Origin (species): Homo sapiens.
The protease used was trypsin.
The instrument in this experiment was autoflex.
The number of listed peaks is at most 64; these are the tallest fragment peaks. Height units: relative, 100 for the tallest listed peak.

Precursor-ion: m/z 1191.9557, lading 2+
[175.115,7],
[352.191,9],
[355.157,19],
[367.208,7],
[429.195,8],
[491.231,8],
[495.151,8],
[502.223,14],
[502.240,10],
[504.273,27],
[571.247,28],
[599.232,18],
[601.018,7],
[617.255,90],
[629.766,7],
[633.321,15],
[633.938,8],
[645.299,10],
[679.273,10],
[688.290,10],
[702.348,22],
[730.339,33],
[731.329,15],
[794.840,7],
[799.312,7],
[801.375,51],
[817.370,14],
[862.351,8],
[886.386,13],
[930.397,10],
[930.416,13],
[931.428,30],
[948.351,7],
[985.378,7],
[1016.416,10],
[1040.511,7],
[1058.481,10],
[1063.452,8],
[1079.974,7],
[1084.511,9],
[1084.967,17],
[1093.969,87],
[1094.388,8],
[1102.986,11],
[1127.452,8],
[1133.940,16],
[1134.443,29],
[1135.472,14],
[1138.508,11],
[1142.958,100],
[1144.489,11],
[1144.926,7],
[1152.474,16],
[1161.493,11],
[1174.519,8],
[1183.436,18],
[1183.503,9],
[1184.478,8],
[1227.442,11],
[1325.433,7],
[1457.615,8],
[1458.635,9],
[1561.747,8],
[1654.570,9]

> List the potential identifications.
[Gln->pyro-Glu]-QKDFDIAEQNES[Phospho]S[Phospho]DEESLR, probability 99%

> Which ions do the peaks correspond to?
  1142.958 precursor-H3PO4²⁺
  617.255 b5
  801.375 b7
  730.339 b6
  504.273 y4
  702.348 a6
  355.157 b3
  1183.436 precursor-NH3²⁺
  731.329 y6-NH3
  633.321 y5
  502.223 b4
  817.370 y7-H3PO4
  930.416 b8
  1227.442 y10-H3PO4
  1058.481 b9
  429.195 DIAE internal
  1127.452 y18-H2O²⁺
  1325.433 y10

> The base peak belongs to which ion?
The peak at m/z 1142.958 comes from precursor-H3PO4²⁺, that is, the whole peptide after loss of phosphoric acid.

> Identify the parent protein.
DnaJ homolog subfamily C member 1 (DNAJC1, Q96KC8), residues 468 to 486.